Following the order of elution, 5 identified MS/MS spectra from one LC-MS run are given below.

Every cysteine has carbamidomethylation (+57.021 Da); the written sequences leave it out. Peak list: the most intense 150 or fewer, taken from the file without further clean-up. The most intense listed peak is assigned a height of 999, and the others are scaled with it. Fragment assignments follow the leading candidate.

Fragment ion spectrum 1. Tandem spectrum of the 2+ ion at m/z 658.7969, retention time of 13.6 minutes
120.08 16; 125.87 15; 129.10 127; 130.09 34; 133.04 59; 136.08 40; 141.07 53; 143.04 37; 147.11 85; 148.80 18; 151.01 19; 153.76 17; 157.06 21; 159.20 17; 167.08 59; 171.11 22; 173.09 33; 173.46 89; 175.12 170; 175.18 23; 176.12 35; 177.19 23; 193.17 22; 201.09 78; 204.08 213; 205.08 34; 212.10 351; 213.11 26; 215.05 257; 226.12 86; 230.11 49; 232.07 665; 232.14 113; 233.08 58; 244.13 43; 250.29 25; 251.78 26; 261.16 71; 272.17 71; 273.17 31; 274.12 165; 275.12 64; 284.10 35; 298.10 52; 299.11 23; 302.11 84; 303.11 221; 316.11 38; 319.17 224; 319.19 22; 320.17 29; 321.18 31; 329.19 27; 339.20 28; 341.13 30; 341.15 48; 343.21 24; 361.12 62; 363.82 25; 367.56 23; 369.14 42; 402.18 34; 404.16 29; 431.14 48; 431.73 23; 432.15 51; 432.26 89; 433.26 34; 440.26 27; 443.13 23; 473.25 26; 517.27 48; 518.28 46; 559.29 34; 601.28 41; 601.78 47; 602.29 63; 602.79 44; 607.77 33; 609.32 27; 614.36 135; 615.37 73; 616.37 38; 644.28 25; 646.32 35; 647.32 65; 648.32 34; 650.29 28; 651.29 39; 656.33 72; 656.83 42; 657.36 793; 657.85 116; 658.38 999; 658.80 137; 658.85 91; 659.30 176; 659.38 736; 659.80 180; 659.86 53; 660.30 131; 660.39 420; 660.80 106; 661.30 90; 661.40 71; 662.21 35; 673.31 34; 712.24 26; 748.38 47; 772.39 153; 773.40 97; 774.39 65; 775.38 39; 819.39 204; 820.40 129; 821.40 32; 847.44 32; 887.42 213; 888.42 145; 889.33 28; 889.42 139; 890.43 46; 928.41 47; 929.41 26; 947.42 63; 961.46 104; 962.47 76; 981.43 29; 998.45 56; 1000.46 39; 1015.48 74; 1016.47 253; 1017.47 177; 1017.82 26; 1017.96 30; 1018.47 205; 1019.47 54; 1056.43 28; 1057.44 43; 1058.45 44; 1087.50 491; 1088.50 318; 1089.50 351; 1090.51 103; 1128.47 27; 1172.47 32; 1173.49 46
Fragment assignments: y1 +K (147.11), y2 +N (261.16), y6 (673.31), y9 +ADR (1015.48), y10++ +W (601.28), b2 +DW (302.11), b5 +ADR (644.28), b9 (1056.43), y1-H2O (129.10), y1-NH3 (130.09), y2-NH3 (244.13), y9-NH3 (998.45), b2-H2O (284.10), a2 (274.12), p-NH3++ (650.29), p++ (658.80), a2 13C (275.12), y10++ 13C (601.78), y10++ 13C2 (602.29), y10++ 13C3 (602.79), p++ 13C (659.30), p++ 13C2 (659.80), p++ 13C3 (660.30)
Interpretation: DWADRPGEENK
P(correct): 90%
Another precursor seems to contribute: ACAEDDPQLSGR [z=2] - y1 (175.12), b2 (232.07), y2 (232.14), b3 (303.11), y3 (319.17), b4 (432.15), y4 (432.26), y6 (657.36), b6 (662.21), y7 (772.39), y8 (887.42), y9 (1016.47), y10 (1087.50)

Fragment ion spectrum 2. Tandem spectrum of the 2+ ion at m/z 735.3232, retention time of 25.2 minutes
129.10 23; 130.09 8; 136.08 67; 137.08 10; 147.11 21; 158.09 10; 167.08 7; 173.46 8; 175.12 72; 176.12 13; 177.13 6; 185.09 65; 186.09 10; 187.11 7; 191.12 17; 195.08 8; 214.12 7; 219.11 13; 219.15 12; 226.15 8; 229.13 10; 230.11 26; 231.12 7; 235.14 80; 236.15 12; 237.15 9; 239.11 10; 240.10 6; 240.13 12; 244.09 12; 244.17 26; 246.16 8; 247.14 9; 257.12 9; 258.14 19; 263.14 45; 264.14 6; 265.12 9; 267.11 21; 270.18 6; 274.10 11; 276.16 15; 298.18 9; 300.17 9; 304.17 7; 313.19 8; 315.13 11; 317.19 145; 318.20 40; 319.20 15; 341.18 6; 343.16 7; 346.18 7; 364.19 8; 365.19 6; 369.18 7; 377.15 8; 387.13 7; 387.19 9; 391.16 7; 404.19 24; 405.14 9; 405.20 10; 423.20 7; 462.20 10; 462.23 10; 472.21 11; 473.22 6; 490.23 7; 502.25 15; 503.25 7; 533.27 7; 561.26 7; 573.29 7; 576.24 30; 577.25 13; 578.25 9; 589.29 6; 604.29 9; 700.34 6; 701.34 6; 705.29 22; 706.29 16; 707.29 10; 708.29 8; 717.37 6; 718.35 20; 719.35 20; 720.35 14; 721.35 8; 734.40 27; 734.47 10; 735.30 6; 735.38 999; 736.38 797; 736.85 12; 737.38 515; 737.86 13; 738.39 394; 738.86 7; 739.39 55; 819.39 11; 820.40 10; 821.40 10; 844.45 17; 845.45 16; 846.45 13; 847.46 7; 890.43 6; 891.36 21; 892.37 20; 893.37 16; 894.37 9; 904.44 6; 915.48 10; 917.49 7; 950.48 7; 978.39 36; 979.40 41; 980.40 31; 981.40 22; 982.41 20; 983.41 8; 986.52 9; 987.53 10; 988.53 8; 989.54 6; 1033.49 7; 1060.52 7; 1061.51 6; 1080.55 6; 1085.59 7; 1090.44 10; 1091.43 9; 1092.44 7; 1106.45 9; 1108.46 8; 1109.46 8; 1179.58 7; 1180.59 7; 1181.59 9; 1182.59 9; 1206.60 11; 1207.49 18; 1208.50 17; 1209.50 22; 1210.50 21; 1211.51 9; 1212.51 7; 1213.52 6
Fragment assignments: y1 +K (147.11), y2 +P (244.17), y3 +C (404.19), y5 +GD (576.24), y6 +E (705.29), y7 +W (891.36), y8 +S (978.39), y9 +Q (1106.45), y10 +T (1207.49), b2 +VY (263.14), b3 +T (364.19), y1-H2O (129.10), y1-NH3 (130.09), y2-H2O (226.15), b3-H2O (346.18), b5-H2O (561.26), a2 (235.14), Imm-Y (136.08), Imm-Y 13C (137.08), a2 13C (236.15), b2 13C (264.14), y3 13C (405.20), y5 13C (577.25), y5 13C2 (578.25), y6 13C (706.29), y6 13C2 (707.29), y6 13C3 (708.29), y7 13C (892.37), y7 13C2 (893.37), y7 13C3 (894.37), y8 13C (979.40), y8 13C2 (980.40), y8 13C3 (981.40), y10 13C (1208.50), y10 13C2 (1209.50), y10 13C3 (1210.50)
Interpretation: VYTQSWEGDCPK
P(correct): 99%

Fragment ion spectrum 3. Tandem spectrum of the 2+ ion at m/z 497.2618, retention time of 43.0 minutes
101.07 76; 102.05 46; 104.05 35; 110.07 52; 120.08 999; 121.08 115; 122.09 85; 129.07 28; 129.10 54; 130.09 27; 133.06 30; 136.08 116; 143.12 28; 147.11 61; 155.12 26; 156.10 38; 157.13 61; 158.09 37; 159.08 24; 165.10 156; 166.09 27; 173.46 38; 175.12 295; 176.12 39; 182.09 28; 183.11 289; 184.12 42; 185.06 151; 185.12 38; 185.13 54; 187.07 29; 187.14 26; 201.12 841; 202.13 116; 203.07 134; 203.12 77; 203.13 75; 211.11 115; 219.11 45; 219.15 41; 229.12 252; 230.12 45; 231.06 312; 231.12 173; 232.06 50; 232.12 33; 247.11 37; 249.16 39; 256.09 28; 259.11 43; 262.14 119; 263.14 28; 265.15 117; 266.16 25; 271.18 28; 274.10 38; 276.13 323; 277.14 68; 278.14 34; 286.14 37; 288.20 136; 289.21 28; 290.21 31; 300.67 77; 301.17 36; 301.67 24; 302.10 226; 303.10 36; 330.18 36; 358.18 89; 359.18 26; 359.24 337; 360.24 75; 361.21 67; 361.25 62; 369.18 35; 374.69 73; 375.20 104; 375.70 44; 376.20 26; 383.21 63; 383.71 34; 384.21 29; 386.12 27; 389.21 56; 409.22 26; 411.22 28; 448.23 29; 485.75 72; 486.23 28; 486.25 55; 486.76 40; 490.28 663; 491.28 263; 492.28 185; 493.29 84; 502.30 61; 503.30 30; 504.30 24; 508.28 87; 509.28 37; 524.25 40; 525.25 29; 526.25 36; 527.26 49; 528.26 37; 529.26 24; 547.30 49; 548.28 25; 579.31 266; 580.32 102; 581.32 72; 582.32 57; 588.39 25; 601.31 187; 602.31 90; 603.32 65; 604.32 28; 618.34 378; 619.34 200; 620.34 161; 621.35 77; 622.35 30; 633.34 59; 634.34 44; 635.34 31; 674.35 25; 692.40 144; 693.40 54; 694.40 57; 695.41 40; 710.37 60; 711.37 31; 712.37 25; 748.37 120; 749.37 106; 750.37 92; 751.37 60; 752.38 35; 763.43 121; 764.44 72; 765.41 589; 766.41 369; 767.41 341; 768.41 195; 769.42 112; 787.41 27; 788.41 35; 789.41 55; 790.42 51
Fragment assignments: y1 +R (175.12), y2 +L (288.20), y3 +A (359.24), y4 +M (490.28), y5 +Q (618.34), y6 +F (765.41), y6++ (383.21), b2 +EV (229.12), y1-NH3 (158.09), y2-NH3 (271.18), y5-NH3 (601.31), y6-NH3++ (374.69), b2-H2O (211.11), b3-H2O (358.18), b4-H2O (486.23), a1 (102.05), a2 (201.12), AL-CO internal (157.13), AL internal (185.13), FQ internal (276.13), Imm-Q (101.07), Imm-M (104.05), Imm-F (120.08), Imm-F 13C (121.08), y1 13C (176.12), a2 13C (202.13), b2 13C (230.12), FQ internal 13C (277.14), y2 13C (289.21), b3-H2O 13C (359.18), y3 13C (360.24), y6++ 13C (383.71), y6++ 13C2 (384.21), y4 13C (491.28), y5-NH3 13C (602.31), y5-NH3 13C2 (603.32), y5-NH3 13C3 (604.32), y5 13C (619.34), y5 13C2 (620.34), y5 13C3 (621.35), y6 13C (766.41), y6 13C2 (767.41), y6 13C3 (768.41)
Interpretation: EVFQMALR
P(correct): 99%
Another precursor seems to contribute: DDALAFVDK [z=2] - y1 (147.11), b2 (231.06), y2 (262.14), b3 (302.10), y3 (361.21), y4 (508.28), y5 (579.31), y6 (692.40), y7 (763.43)

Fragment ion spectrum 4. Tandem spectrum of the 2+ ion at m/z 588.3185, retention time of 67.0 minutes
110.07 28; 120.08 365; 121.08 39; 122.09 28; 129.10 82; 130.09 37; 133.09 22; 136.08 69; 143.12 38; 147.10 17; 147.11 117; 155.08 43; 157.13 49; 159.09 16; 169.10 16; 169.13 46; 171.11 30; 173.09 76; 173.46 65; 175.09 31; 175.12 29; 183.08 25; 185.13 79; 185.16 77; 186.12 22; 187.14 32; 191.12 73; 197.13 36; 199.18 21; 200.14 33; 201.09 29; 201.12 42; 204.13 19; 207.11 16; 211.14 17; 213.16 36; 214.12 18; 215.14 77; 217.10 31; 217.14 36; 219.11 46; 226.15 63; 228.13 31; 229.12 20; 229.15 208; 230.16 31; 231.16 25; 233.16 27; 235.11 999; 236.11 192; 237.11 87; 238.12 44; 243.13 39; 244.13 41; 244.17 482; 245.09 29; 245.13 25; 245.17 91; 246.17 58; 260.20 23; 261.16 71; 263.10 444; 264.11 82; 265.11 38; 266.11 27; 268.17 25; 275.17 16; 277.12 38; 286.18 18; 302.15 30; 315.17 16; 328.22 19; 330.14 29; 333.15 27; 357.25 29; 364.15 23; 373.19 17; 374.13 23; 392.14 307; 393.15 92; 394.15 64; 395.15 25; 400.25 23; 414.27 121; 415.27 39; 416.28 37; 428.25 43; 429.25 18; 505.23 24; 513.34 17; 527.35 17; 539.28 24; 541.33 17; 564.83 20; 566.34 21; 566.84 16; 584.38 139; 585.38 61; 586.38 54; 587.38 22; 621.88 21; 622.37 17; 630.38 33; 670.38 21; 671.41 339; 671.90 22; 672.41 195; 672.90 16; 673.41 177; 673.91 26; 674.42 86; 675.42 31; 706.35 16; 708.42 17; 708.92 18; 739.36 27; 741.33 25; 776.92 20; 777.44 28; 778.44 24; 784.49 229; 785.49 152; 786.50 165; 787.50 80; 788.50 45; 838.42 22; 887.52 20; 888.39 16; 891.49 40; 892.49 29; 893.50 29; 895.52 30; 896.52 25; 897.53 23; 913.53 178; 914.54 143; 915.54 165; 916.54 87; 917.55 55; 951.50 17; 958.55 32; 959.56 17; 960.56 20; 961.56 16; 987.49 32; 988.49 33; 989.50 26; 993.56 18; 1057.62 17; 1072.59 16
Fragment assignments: y1 +K (147.11), y2 +P (244.17), y3 +L (357.25), y4 +G (414.27), y5 +I (527.35), y6 +G (584.38), y7 +S (671.41), y8 +L (784.49), y9 +E (913.53), b2 +DF (263.10), b3 +E (392.14), b4 +L (505.23), y1-H2O (129.10), y1-NH3 (130.09), y2-H2O (226.15), y9-H2O (895.52), b2-H2O (245.09), b3-H2O (374.13), a2 (235.11), a3 (364.15), GI-CO internal (143.12), GI internal (171.11), LS internal (201.12), LP internal (211.14), EL-CO internal (215.14), GIG internal (228.13), EL internal (243.13), GLP internal (268.17), FE internal (277.12), SGIG internal (315.17), Imm-F (120.08), Imm-F 13C (121.08), a2 13C (236.11), y2 13C (245.17), b2 13C (264.11), b3 13C (393.15), y4 13C (415.27), y6 13C (585.38), y7 13C (672.41), y8 13C (785.49), y9-H2O 13C (896.52), y9-H2O 13C2 (897.53), y9 13C (914.54), y9 13C2 (915.54), y9 13C3 (916.54)
Interpretation: DFELSGIGLPK
P(correct): 99%

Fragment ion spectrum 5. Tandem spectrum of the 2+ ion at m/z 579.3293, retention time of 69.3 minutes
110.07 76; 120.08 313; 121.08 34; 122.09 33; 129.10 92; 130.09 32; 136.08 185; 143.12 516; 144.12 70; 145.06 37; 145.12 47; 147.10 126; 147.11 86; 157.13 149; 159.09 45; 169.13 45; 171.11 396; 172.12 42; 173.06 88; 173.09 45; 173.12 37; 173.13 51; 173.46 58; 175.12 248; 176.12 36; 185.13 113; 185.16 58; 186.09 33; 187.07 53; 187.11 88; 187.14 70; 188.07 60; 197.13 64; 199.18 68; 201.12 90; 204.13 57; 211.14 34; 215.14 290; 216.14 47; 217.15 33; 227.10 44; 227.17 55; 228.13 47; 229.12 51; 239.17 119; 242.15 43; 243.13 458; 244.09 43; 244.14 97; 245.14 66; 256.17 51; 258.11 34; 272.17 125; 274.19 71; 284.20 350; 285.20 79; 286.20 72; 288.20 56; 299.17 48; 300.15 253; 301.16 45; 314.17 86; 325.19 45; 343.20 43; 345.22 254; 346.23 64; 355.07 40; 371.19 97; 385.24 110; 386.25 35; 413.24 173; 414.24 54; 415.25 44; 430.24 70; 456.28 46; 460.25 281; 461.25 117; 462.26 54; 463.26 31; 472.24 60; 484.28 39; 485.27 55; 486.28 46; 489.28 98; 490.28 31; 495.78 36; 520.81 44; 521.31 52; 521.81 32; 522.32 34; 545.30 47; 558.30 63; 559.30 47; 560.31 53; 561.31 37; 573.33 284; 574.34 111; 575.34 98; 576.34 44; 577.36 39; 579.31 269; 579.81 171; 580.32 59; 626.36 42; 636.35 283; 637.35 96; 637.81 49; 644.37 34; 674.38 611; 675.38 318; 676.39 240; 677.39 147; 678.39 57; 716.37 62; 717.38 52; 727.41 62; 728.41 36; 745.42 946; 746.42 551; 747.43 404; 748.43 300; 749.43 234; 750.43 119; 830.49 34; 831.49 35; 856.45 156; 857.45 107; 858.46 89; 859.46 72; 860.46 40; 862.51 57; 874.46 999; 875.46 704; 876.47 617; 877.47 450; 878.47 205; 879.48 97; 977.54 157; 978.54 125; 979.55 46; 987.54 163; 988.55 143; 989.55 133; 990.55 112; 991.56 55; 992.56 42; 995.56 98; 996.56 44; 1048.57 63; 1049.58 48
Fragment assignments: y1 +R (175.12), y2 +V (274.19), y3 +A (345.22), y4 +D (460.25), y5 +L (573.33), y6 +T (674.38), y7 +A (745.42), y8 +E (874.46), y9 +I (987.54), b2 +GL (171.11), b3 +I (284.20), b4 +E (413.24), b5 +A (484.28), y7-H2O (727.41), y8-H2O (856.45), y9-H2O++ (485.27), a2 (143.12), a4 (385.24), a5 (456.28), AT internal (173.09), DA internal (187.07), TL-CO internal (187.14), TL-H2O internal (197.13), LI-CO internal (199.18), LD-CO internal (201.12), TL internal (215.14), LI internal (227.17), LD internal (229.12), IE internal (243.13), LDA internal (300.15), IEA internal (314.17), a2 13C (144.12), b2 13C (172.12), y1 13C (176.12), TL internal 13C (216.14), IE internal 13C (244.14), b3 13C (285.20), LDA internal 13C (301.16), y3 13C (346.23), a4 13C (386.25), b4 13C (414.24), y4 13C (461.25), y4 13C2 (462.26), y4 13C3 (463.26), y5 13C (574.34), y6 13C (675.38), y6 13C2 (676.39), y6 13C3 (677.39), y7-H2O 13C (728.41), y7 13C (746.42), y7 13C2 (747.43), y7 13C3 (748.43), y8-H2O 13C (857.45), y8-H2O 13C2 (858.46), y8-H2O 13C3 (859.46), y8 13C (875.46), y8 13C2 (876.47), y8 13C3 (877.47), y9 13C (988.55), y9 13C2 (989.55), y9 13C3 (990.55)
Interpretation: GLIEATLDAVR
P(correct): 99%

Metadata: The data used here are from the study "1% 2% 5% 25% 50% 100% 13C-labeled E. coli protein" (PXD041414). Sample origin: Escherichia coli. The digest was prepared with trypsin. Measured on Orbitrap Fusion (HCD).